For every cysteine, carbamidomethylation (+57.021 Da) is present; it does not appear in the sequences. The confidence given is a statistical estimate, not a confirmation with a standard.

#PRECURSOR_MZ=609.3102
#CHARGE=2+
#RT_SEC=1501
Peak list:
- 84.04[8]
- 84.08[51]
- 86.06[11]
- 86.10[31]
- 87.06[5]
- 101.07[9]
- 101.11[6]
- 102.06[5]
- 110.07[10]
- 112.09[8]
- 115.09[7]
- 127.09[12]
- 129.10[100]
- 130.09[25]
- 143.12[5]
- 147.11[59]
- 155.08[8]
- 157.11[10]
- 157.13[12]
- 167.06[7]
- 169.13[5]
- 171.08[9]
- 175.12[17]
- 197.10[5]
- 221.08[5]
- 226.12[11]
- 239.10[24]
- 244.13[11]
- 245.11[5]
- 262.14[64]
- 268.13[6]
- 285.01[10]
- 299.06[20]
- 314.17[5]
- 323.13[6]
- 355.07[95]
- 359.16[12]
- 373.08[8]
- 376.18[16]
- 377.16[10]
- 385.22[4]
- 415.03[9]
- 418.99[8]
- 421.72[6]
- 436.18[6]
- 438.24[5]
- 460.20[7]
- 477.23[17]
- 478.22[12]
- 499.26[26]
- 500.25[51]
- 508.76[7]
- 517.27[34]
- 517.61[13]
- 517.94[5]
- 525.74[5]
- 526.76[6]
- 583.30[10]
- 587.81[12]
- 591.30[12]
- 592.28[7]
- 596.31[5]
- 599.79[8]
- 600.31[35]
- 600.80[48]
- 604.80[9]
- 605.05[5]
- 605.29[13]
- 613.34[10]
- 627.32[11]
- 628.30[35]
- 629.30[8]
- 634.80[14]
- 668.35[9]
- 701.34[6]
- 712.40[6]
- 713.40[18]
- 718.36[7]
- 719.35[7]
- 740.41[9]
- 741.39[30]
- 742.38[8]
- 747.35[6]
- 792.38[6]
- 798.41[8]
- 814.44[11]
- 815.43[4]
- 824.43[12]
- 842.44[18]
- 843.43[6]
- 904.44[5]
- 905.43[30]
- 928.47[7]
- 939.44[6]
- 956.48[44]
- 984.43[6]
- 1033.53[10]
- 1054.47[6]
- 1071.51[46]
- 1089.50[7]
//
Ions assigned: 147.11 is y1, 262.14 is y2, 376.18 is y3, 477.23 is y4, 385.22 is b3, 500.25 is b4, 628.30 is b5, 741.39 is b6, 842.44 is b7, 421.72 is b7²⁺, 956.48 is b8, 1071.51 is b9, 129.10 is y1-H2O, 130.09 is y1-NH3, 244.13 is y2-H2O, 245.11 is y2-NH3, 359.16 is y3-NH3, 460.20 is y4-NH3, 701.34 is y6-NH3, 824.43 is b7-H2O, 713.40 is a6, 814.44 is a7, 600.31 is parent-H2O²⁺, 600.80 is parent-NH3²⁺, 84.04 is imm Q-NH3, 84.08 is imm K-NH3, 86.10 is imm L/I, 87.06 is imm N, 101.07 is imm Q, 101.11 is imm K, 112.09 is imm R-NH3
Candidates:
1. RQ[Deamidated]VDQLTNDK [strong, 90%]
2. RQVDQ[Deamidated]LTNDK [very weak, 5%]
Molecular formula: C49H84N16O20
Calculated mass: 1216.6048 Da
Error: +0.9 ppm
Backbone bonds with an ion: 7 of 9
Order not fixed by the main ion series: R1-V3

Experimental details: The sample was obtained from Homo sapiens. Conditions of this sample: material: healthy skin; clinical group: healthy volunteer. Proteolytic enzyme: trypsin. Peptides were fragmented with HCD and the spectra were recorded on Q Exactive.